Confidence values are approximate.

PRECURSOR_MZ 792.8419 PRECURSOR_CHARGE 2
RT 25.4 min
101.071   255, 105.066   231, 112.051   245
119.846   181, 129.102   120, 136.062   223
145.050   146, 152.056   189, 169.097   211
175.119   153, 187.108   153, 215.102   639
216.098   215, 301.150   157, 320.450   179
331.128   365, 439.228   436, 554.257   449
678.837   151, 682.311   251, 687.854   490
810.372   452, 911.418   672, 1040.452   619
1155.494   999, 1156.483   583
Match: VDSQDETQQDTYR, probability 99%
Modifications: none | Molecular formula: C63H97N19O29 | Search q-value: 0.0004 | Source protein: LD44506p (Tbc1d22, Q95RC5) | Protein positions: 291-303 | Species: Drosophila melanogaster | Order not fixed by the main ion series: V1-D2, S3-Q4, T11-Y12
Fragment annotation:
101.071   255 "immonium Q", 105.066   231 "none", 112.051   245 "none"
119.846   181 "none", 129.102   120 "none", 136.062   223 "none"
145.050   146 "none", 152.056   189 "none", 169.097   211 "none"
175.119   153 "y(1)+", 187.108   153 "a(2)+", 215.102   639 "b(2)+"
216.098   215 "internal-SQ", 301.150   157 "none", 320.450   179 "none"
331.128   365 "none", 439.228   436 "y(3)+", 554.257   449 "y(4)+"
678.837   151 "none", 682.311   251 "y(5)+", 687.854   490 "none"
810.372   452 "y(6)+", 911.418   672 "y(7)+", 1040.452   619 "y(8)+"
1155.494   999 "y(9)+", 1156.483   583 "none"

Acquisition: The origin of the sample is Drosophila melanogaster. Proteins were proteolysed with trypsin. The fragmentation method was HCD, and the measurements were made on Q Exactive.